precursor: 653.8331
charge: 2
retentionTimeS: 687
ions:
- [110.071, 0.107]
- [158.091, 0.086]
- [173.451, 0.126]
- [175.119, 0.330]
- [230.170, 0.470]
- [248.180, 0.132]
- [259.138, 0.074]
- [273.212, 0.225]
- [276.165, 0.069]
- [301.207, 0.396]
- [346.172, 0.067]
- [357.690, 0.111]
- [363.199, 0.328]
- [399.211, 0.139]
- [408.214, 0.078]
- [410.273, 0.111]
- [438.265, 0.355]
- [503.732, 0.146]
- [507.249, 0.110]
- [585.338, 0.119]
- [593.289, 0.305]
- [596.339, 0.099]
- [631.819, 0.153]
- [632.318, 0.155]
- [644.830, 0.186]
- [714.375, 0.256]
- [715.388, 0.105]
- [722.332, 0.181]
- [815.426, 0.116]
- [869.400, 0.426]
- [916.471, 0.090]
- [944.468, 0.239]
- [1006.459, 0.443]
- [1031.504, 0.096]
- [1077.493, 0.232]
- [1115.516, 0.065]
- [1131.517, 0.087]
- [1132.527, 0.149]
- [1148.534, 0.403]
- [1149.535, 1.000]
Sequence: [+229.1629]-AHFETESTR (secure)
Mods: a TMT 6/10/11-plex tag on the N-terminus
Chemical formula: C53[13C]4H88N15[15N]O19
Theoretical neutral mass: 1305.6516 Da
Mass error: +0.0 ppm
Explained intensity: 68%
Bond coverage: 8 of 8
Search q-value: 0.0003
Precursor neutral mass: 1305.652 Da
Ions assigned:
175.119,y1 +R
276.165,y2 +T
363.199,y3 +S
593.289,y5 +TE
722.332,y6 +E
869.400,y7 +F
1006.459,y8 +H
503.732,y8^2
301.207,b1 +[+229.1629]-A
438.265,b2 +H
585.338,b3 +F
714.375,b4 +E
357.690,b4^2
815.426,b5 +T
408.214,b5^2
944.468,b6 +E
1031.504,b7 +S
158.091,y1-NH3
259.138,y2-NH3
346.172,y3-NH3
399.211,b5-H2O^2
507.249,b7-H2O^2
273.212,a1
410.273,a2
916.471,a6
644.830,parent-H2O^2
110.071,imm. H
230.170,intact tag

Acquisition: The sample comes from Arabidopsis thaliana. Experimental condition: material: seedling. The proteins were cleaved with trypsin. The instrument was Q Exactive, and the fragmentation method was HCD.